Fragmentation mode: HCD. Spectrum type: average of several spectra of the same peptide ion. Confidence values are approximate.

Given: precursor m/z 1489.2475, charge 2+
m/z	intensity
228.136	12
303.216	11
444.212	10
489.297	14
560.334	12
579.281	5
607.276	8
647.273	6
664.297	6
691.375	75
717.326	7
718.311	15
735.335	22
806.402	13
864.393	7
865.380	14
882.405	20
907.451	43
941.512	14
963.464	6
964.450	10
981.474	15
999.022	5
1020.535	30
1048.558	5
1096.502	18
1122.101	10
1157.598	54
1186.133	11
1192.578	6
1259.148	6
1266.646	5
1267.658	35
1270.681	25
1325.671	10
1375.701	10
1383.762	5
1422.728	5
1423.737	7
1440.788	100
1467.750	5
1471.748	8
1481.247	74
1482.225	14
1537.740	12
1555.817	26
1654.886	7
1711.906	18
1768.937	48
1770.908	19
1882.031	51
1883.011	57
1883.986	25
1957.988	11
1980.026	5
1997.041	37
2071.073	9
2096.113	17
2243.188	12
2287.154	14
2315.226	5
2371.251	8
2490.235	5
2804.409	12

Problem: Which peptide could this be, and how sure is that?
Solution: NLTDYGAFVDLGGVDGLLHITDMAWKR
ID confidence: near certain

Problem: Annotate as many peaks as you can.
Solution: 303.216 = y2; 489.297 = y3; 560.334 = y4; 691.375 = y5; 806.402 = y6; 907.451 = y7; 1020.535 = y8; 1157.598 = y9; 1270.681 = y10; 1383.762 = y11; 1440.788 = y12; 1555.817 = y13; 1654.886 = y14; 1711.906 = y15; 1768.937 = y16; 1882.031 = y17; 941.512 = y17²⁺; 1997.041 = y18; 999.022 = y18²⁺; 2096.113 = y19; 1048.558 = y19²⁺; 2243.188 = y20; 1122.101 = y20²⁺; 2371.251 = y22; 1186.133 = y22²⁺; 1267.658 = y23²⁺; 1375.701 = y25²⁺; 228.136 = b2; 444.212 = b4; 607.276 = b5; 664.297 = b6; 735.335 = b7; 882.405 = b8; 981.474 = b9; 1096.502 = b10; 1537.740 = b15; 1957.988 = b19; 2071.073 = b20; 2287.154 = b22; 1980.026 = y18-NH3; 1259.148 = y23-NH3²⁺; 647.273 = b6-NH3; 717.326 = b7-H2O; 718.311 = b7-NH3; 864.393 = b8-H2O; 865.380 = b8-NH3; 963.464 = b9-H2O; 964.450 = b9-NH3; 579.281 = a5; 1883.011 = y17+i; 1883.986 = y17+2i

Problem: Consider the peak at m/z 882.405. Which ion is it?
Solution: Ion b8 is the peak at m/z 882.405: the first 8 residues (NLTDYGAF), charge 1+.

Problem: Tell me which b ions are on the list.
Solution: b2, b4, b5, b6, b7, b8, b9, b10, b15, b19, b20 and b22.

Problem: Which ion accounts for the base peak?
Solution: At m/z 1440.788 the ion is y12, which denotes the last 12 residues (GLLHITDMAWKR), charge 1+.

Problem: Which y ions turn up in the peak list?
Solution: y2, y3, y4, y5, y6, y7, y8, y9, y10, y11, y12, y13, y14, y15, y16, y17, y18, y19, y20, y22, y23 and y25.